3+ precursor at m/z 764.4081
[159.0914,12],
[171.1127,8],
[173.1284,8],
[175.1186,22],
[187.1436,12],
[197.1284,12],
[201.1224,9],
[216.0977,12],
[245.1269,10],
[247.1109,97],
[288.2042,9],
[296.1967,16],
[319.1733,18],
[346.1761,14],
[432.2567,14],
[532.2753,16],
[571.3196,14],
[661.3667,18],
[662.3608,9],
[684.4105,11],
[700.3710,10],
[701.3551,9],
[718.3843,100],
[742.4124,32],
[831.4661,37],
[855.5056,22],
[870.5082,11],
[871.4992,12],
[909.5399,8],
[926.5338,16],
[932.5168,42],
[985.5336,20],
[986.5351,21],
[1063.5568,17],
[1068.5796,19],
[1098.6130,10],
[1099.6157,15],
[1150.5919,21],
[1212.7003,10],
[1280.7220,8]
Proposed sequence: TPFVSPLLASQSMTIGTQIGSR (confidence 99%)
Modified residues: none
Elemental formula: C100H167N27O32S
Calculated monoisotopic mass: 2290.1991 Da
Share of listed intensity explained: 56%
Precursor neutral mass: 2290.202 Da
Order not shown by the fragments: T1-F3, V4-S5, P6-L7, S10-Q11, T17-Q18, G20-S21
Peak assignments: 175.1186 = y1; 319.1733 = y3; 432.2567 = y4; 661.3667 = y6; 718.3843 = y7; 831.4661 = y8; 932.5168 = y9; 1063.5568 = y10; 1150.5919 = y11; 346.1761 = b3; 532.2753 = b5; 742.4124 = b7; 855.5056 = b8; 926.5338 = b9; 245.1269 = y2-NH3; 700.3710 = y7-H2O; 701.3551 = y7-NH3; 171.1127 = a2; 216.0977 = SQ internal

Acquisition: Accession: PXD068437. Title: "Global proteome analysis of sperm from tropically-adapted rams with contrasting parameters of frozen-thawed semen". The sample is from Ovis aries. Experimental condition: strain: hair sheep. Digestion: trypsin. The instrument in this experiment was Q Exactive Plus.